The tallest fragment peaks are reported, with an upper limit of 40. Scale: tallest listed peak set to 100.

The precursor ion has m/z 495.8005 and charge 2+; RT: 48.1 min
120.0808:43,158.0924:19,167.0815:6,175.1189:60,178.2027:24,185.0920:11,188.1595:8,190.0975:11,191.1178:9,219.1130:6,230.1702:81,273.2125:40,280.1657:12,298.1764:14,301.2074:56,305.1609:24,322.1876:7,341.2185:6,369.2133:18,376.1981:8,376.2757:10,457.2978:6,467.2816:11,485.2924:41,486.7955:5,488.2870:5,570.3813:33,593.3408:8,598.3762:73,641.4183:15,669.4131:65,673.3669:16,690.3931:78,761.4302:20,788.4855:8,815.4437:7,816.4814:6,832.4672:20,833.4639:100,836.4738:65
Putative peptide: (tmt)-APSLAFR
Certainty: 99%
Mods: a TMT 6/10/11-plex tag on the N-terminus
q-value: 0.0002
From protein: TLC domain-containing protein 2 (Tlcd2, Q8VC26)
Residues: 156-162
Measured neutral mass: 989.586 Da
Identified fragments: 175.1189 -> y1, 322.1876 -> y2, 593.3408 -> y5, 690.3931 -> y6, 301.2074 -> b1, 485.2924 -> b3, 598.3762 -> b4, 669.4131 -> b5, 816.4814 -> b6, 158.0924 -> y1-NH3, 305.1609 -> y2-NH3, 376.1981 -> y3-NH3, 673.3669 -> y6-NH3, 467.2816 -> b3-H2O, 273.2125 -> a1, 457.2978 -> a3, 570.3813 -> a4, 641.4183 -> a5, 788.4855 -> a6, 486.7955 -> precursor-H2O^2+, 167.0815 -> PS-H2O internal, 185.0920 -> PS internal, 191.1178 -> AF-CO internal, 219.1130 -> AF internal, 280.1657 -> PSL-H2O internal, 298.1764 -> PSL internal, 369.2133 -> PSLA internal, 120.0808 -> F immonium, 230.1702 -> intact tag

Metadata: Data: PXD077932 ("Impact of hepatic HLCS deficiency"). The sample was obtained from Mus musculus. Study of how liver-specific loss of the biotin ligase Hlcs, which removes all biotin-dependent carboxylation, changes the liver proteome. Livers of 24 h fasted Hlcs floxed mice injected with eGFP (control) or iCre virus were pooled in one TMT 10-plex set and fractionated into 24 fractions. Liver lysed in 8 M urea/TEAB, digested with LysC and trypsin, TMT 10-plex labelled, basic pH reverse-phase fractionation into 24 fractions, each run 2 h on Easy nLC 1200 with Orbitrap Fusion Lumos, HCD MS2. The sample: run type: fraction series; material: liver; genotype: Hlcs floxed; time: 24 h fasted; tmt mix: eGFP-injected control and iCre-injected Hlcs liver knockout; fraction: 6. The digest was prepared with trypsin. The spectra come from Orbitrap Fusion Lumos, and fragmentation was by HCD.